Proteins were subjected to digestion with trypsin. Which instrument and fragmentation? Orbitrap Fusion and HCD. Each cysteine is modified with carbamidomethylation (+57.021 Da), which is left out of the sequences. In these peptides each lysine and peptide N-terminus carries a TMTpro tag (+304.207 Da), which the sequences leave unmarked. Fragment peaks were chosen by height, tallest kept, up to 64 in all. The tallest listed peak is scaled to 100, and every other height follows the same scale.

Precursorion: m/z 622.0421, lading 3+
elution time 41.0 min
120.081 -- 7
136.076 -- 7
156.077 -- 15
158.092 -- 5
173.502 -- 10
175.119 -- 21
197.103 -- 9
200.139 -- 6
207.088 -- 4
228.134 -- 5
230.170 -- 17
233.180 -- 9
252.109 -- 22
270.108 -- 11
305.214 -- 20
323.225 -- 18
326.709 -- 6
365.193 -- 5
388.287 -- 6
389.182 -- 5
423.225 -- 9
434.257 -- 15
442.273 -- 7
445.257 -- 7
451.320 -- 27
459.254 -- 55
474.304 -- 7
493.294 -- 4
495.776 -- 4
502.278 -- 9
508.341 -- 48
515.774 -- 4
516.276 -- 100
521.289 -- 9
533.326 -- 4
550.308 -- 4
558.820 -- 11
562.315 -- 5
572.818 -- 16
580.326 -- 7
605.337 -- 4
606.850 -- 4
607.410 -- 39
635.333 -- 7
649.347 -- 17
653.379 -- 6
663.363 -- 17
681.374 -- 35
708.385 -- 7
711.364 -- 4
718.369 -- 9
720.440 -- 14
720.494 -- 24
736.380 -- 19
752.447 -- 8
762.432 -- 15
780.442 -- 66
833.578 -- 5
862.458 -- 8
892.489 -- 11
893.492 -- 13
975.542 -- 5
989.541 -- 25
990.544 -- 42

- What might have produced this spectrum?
  1. STSTVHNIIVGK, 99%

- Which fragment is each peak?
  451.320 is y1 | 508.341 is y2 | 607.410 is y3 | 720.494 is y4 | 833.578 is y5 | 493.294 is b2 | 580.326 is b3 | 681.374 is b4 | 780.442 is b5 | 459.254 is b6²⁺ | 516.276 is b7²⁺ | 572.818 is b8²⁺ | 562.315 is b3-H2O | 663.363 is b4-H2O | 762.432 is b5-H2O | 653.379 is a4 | 752.447 is a5 | 200.139 is int NI-CO | 228.134 is int NI | 252.109 is int HN | 365.193 is int HNI | 305.214 is cleaved tag
Further peaks fit a co-eluting peptide: ESQSHPGDFVLSVR [z=3] - 175.119 is y1 | 474.304 is y4 | 521.289 is b2 | 649.347 is b3 | 720.440 is y6 | 736.380 is b4 | 892.489 is y8 | 989.541 is y9